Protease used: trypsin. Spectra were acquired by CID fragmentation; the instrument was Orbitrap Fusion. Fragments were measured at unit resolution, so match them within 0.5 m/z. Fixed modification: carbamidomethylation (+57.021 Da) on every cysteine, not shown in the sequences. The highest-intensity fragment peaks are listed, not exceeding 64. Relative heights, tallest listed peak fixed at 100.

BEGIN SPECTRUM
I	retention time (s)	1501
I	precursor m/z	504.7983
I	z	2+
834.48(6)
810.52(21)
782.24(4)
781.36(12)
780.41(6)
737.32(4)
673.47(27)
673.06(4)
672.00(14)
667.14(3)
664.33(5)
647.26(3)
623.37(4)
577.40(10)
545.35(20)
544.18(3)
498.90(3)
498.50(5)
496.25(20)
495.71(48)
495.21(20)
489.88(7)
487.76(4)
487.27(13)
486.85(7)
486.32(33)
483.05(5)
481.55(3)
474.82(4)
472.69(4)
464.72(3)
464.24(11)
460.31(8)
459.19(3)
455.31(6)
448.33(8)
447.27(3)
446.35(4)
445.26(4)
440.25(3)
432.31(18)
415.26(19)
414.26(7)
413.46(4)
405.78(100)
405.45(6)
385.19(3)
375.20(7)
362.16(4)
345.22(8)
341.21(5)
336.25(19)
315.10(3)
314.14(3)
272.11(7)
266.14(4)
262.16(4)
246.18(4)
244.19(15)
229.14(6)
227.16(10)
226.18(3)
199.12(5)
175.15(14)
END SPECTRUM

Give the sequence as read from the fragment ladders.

A precursor at m/z 504.7983 with charge 2+ means a neutral mass of 1007.582 Da.

Reading from the C-terminal end, the y series starts at water plus a proton (19.018):
y1 175.15: +156.13 = R
y3 345.22: +170.07 = a gap, perhaps A + V, or G + L/I
y4 432.31: +87.09 = S
y5 545.35: +113.04 = L/I
y6 673.47: +128.12 = K/Q
y7 810.52: +137.05 = H
Interval from the last y ion to the full peptide (MH+): 198.07 = a gap, perhaps P + T, or V + V

b series, N-terminal residue first, counted from a proton (1.007):
b2 199.12: +198.11 = a gap, perhaps P + T, or V + V
b3 336.25: +137.13 = H
b4 464.24: +127.99 = K/Q
b5 577.40: +113.16 = L/I
b6 664.33: +86.93 = S
b8 834.48: +170.15 = a gap, perhaps A + V, or G + L/I
MH+ less water exceeds the last b ion by 156.10, corresponding to R

What the steps support is {198.11}H(K/Q)LS{170.15}R; they leave the rest open. L is written for L/I.

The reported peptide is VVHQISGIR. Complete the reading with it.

VV weighs 198.137, for the gap of 198.11.
GI weighs 170.106, for the gap of 170.15.
The whole peptide comes to 1007.588 Da, against 1007.582 measured.

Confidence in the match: 0.99
Annotation: y1 = 175.15, y3 = 345.22, y4 = 432.31, y5 = 545.35, y6 = 673.47, y7 = 810.52, y7^2 = 405.78, b2 = 199.12, b3 = 336.25, b4 = 464.24, b5 = 577.40, b6 = 664.33, b8 = 834.48, y4-18 = 414.26, y4-17 = 415.26, precursor-18^2 = 495.71